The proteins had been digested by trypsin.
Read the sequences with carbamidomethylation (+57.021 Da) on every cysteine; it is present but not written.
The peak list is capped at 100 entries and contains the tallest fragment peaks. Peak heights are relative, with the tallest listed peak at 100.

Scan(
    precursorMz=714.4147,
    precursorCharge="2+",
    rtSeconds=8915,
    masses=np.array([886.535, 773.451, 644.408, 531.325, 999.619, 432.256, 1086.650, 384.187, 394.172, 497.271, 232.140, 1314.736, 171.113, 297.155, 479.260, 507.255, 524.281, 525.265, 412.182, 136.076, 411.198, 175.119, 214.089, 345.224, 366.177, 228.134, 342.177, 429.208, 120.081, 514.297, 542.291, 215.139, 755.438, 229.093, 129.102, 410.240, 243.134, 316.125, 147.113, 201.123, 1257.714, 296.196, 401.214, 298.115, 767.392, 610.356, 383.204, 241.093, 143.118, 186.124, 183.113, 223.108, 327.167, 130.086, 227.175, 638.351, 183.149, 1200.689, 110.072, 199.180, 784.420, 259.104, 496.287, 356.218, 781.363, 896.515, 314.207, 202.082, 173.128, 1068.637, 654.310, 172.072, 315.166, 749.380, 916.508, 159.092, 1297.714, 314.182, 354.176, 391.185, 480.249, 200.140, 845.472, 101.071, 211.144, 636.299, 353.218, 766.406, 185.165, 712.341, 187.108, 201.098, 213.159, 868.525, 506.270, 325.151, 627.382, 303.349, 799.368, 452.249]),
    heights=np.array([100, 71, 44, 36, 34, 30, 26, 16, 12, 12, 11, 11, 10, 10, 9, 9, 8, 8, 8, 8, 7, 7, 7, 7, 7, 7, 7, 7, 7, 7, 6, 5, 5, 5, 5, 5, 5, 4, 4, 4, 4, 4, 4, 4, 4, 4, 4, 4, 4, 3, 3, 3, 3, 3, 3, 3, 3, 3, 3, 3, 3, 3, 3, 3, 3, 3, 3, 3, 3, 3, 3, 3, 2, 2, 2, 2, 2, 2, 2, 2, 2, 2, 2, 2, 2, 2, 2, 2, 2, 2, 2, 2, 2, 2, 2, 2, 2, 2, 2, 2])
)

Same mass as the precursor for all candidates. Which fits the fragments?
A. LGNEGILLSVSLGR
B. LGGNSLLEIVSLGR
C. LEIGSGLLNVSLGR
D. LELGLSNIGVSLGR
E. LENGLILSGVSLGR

LGGNSLLEIVSLGR, labeled B. How many b and y ions does each candidate match? 8 for A, 19 for B, 8 for C, 8 for D and 7 for E.

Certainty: 0.99
Assigned peaks:
- 886.535: y_8+
- 773.451: y_7+
- 644.408: y_6+
- 531.325: y_5+
- 999.619: y_9+
- 432.256: y_4+
- 1086.650: y_10+
- 232.140: y_2+
- 1314.736: y_13+
- 171.113: b_2+
- 297.155: NSL-H2O internal
- 524.281: b_6-H2O+
- 525.265: b_6-NH3+
- 412.182: b_5-NH3+
- 411.198: b_5-H2O+
- 175.119: y_1+
- 345.224: y_3+
- 228.134: b_3+
- 342.177: b_4+
- 429.208: b_5+
- 514.297: y_5-NH3+
- 542.291: b_6+
- 215.139: LE-CO internal
- 755.438: y_7-H2O+
- 229.093: GGN internal
- 243.134: LE internal
- 316.125: GGNS internal
- 201.123: SL internal
- 1257.714: y_12+
- 296.196: SLL-H2O internal
- 401.214: a_5+
- 767.392: b_8-NH3+
- 241.093: GNS-H2O internal
- 143.118: a_2+
- 183.113: SL-H2O internal
- 227.175: LL internal
- 638.351: b_7-NH3+
- 1200.689: y_11+
- 199.180: LL-CO internal
- 784.420: b_8+
- 259.104: GNS internal
- 356.218: LLE internal
- 314.207: SLL internal
- 202.082: NS internal
- 173.128: SL-CO internal
- 1068.637: y_10-H2O+
- 172.072: GN internal
- 315.166: NSL internal
- 1297.714: y_13-NH3+
- 314.182: a_4+
- 200.140: a_3+
- 766.406: b_8-H2O+
- 185.165: IV-CO internal
- 187.108: VS internal
- 213.159: IV internal
- 868.525: y_8-H2O+
- 325.151: b_4-NH3+
- 627.382: y_6-NH3+